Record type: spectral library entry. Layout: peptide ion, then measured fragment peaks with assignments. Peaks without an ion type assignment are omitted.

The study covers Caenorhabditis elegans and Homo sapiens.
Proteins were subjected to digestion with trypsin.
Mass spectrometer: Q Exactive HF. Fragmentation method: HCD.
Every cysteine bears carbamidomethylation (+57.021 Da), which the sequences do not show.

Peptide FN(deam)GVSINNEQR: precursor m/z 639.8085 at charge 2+
(120.081, 100) <imm F>
(860.423, 65) <y(7)>
(660.306, 26) <y(5)>
(129.102, 25) <int(GV-28)>
(175.120, 19) <y(1)>
(1131.536, 18) <y(10)>
(773.393, 14) <y(6)>
(303.178, 13) <y(2)>
(173.128, 13) <int(SI-28)>
(1016.507, 12) <y(9)>
(244.131, 12) <int(GVS)>
(201.124, 12) <int(SI)>
(272.124, 12) <int(N(deam)GV)>
(263.102, 9) <b(2)>
(959.500, 9) <y(8)>
(320.125, 8) <b(3)>
(546.264, 8) <y(4)>
(101.071, 7) <imm Q>
(102.055, 6) <imm E>
(843.397, 6) <y(7)-17>
(226.118, 5) <int(GVS-18)>
(432.219, 5) <y(3)>
(187.107, 5) <int(VS)>
(183.112, 5) <int(SI-18)>
(157.097, 4) <int(GV)>
Reliability: 99%

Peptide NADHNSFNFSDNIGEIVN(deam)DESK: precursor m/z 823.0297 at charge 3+
(991.460, 100) <y(9)>
(593.242, 93) <y(5)>
(692.310, 57) <y(6)>
(900.360, 50) <b(8)>
(478.216, 42) <y(4)>
(234.145, 30) <y(2)>
(786.317, 26) <b(7)>
(805.396, 25) <y(7)>
(1047.429, 25) <b(9)>
(1363.529, 22) <b(12)>
(363.188, 19) <y(3)>
(552.213, 17) <b(5)>
(934.432, 16) <y(8)>
(524.218, 16) <b(9)^2>
(300.156, 15) <int(IGE)>
(1249.488, 15) <b(11)>
(228.134, 15) <int(NI)>
(317.109, 15) <int(SDN)>
(639.250, 14) <b(6)>
(738.811, 14) <b(13)^2>
(200.140, 13) <int(NI-28)>
(185.165, 11) <int(IV-28)>
(262.119, 11) <int(FN)>
(230.078, 11) <int(DN)>
(213.160, 11) <int(IV)>
(438.173, 10) <b(4)>
(575.231, 10) <y(5)-18>
(883.331, 10) <b(8)-17>
(673.758, 10) <b(12)-17^2>
(674.293, 10) <y(6)-18>
Reliability: 99%

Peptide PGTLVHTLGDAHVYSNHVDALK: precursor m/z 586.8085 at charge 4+
(1046.528, 100) <y(9)>
(369.213, 85) <b(4)>
(256.129, 81) <b(3)>
(187.145, 61) <int(TL-28)>
(331.234, 60) <y(3)>
(468.282, 59) <b(5)>
(883.468, 59) <y(8)>
(446.263, 54) <y(4)>
(303.174, 49) <b(6)^2>
(209.104, 46) <int(AH)>
(672.334, 44) <b(19)^3+i>
(341.218, 44) <a(4)>
(496.265, 44) <b(10)^2>
(353.697, 43) <b(7)^2>
(237.135, 42) <int(VH)>
(260.197, 42) <y(2)>
(600.312, 42) <b(12)^2>
(351.203, 42) <b(4)-18>
(1062.549, 40) <b(11)>
(545.328, 38) <y(5)>
(344.693, 38) <b(7)-18^2>
(238.119, 38) <b(3)-18>
(1145.583, 37) <y(10)>
(487.257, 35) <b(10)-18^2>
(209.140, 34) <int(VH-28)>
(870.431, 32) <y(16)^2>
(215.139, 32) <int(TL)>
(763.372, 30) <y(14)^2>
(531.785, 29) <b(11)^2>
(823.412, 28) <b(16)-17^2>
(796.433, 28) <y(7)>
(591.306, 27) <b(12)-18^2>
(440.287, 27) <a(5)>
(582.554, 26) <p-17^4>
(171.113, 25) <int(LG)>
(400.544, 25) <b(12)^3>
(308.173, 24) <int(AHV)>
(749.724, 24) <y(21)^3>
(671.993, 23) <b(19)^3>
Reliability: 99%

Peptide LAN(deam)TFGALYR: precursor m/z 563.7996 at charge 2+
(86.097, 100) <imm L/I>
(120.081, 31) <imm F>
(157.134, 30) <a(2)>
(175.119, 22) <y(1)>
(136.076, 19) <imm Y>
(185.129, 15) <b(2)>
(942.467, 12) <y(8)>
(579.327, 12) <y(5)>
(726.399, 11) <y(6)>
(827.447, 9) <y(7)>
(1013.494, 7) <y(9)>
(554.787, 4) <p-18^2>
Reliability: 99%

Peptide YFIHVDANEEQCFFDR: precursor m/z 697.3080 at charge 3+
(744.313, 100) <y(5)>
(175.119, 88) <y(1)>
(584.283, 77) <y(4)>
(872.373, 69) <y(6)>
(437.214, 68) <y(3)>
(283.144, 41) <a(2)>
(855.347, 39) <y(6)-17>
(290.146, 34) <y(2)>
(960.455, 32) <b(8)>
(561.282, 32) <b(4)>
(660.352, 27) <b(5)>
(846.414, 26) <b(7)>
(1089.503, 26) <b(9)>
(1001.413, 25) <y(7)>
(775.383, 23) <b(6)>
(311.138, 22) <b(2)>
(237.135, 17) <int(HV)>
(240.098, 17) <int(EQ-18)>
(427.683, 15) <y(6)-18^2>
(352.161, 15) <int(HVD)>
(251.150, 15) <int(IH)>
(209.140, 14) <int(HV-28)>
(533.288, 14) <a(4)>
(280.111, 12) <int(CF-28)>
(398.218, 12) <int(FIH)>
(1218.541, 12) <b(10)>
(727.292, 10) <y(5)-17>
(465.247, 10) <int(IHVD)>
(258.109, 9) <int(EQ)>
(350.217, 9) <int(IHV)>
(420.190, 9) <y(3)-17>
(158.092, 8) <y(1)-17>
(273.118, 8) <y(2)-17>
(308.105, 8) <int(CF)>
(186.086, 8) <int(AN)>
(983.400, 8) <y(7)-18>
(545.254, 8) <b(9)^2>
Reliability: 99%